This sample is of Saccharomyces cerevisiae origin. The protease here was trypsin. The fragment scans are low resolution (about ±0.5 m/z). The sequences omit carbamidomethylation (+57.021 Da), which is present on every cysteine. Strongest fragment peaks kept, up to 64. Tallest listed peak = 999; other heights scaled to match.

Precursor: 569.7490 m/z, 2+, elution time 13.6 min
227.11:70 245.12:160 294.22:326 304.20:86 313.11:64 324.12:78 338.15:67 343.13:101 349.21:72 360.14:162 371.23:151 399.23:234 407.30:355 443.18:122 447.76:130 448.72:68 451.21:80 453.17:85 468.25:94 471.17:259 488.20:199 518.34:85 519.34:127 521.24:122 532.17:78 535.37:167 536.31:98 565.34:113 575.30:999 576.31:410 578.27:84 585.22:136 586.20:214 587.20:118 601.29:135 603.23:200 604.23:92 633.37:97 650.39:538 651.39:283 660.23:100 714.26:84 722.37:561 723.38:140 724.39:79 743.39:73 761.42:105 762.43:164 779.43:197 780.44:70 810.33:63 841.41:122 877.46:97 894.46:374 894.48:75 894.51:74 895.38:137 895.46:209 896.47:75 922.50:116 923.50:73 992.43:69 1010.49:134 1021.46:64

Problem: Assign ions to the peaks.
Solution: 227.11 is b2-H2O, 245.12 is b2, 294.22 is y2, 360.14 is b3, 407.30 is y3, 447.76 is y7^2+, 471.17 is b4-H2O, 518.34 is y4-NH3, 535.37 is y4, 586.20 is b5-H2O, 633.37 is y5-NH3, 650.39 is y5, 651.39 is y5 isotope, 714.26 is b6-H2O, 761.42 is y6-H2O, 762.43 is y6-NH3, 779.43 is y6, 780.44 is y6 isotope, 877.46 is y7-NH3, 894.46 is y7

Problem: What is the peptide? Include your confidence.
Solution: EDDEDQLFK - firm

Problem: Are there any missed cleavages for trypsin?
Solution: Missed cleavages: none.

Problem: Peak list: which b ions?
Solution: b2 and b3.

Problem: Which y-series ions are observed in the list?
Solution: y2, y3, y4, y5, y6 and y7.